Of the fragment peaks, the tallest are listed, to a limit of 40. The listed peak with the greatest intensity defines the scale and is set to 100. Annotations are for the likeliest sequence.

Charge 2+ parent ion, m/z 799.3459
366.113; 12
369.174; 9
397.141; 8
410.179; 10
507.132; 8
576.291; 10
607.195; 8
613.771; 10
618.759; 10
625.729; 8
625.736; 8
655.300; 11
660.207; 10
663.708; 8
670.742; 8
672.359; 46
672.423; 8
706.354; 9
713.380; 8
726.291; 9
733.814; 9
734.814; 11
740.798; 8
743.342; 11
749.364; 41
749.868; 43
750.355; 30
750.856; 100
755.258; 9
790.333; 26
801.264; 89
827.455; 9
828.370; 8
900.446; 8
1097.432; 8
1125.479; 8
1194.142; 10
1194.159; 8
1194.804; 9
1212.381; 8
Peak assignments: y6+ (672.36), y9+ +ES(+79.97)E (1097.43), b12++ (726.29), b10-H3PO4+ (1125.48), p-H3PO4++ (750.36), p-H2O++ (790.33)
ID: AWDKES(+79.97)EPAEEVK
Probability: 90%
Chemical formula: C66H101N16O28P; Calculated mass: 1596.6709 Da; Intensity explained: 19%; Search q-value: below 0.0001; Protein's organism: Homo sapiens

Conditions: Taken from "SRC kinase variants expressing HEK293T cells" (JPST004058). Taxon: Homo sapiens. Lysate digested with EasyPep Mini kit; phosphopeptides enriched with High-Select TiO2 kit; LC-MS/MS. Digestion enzyme: trypsin.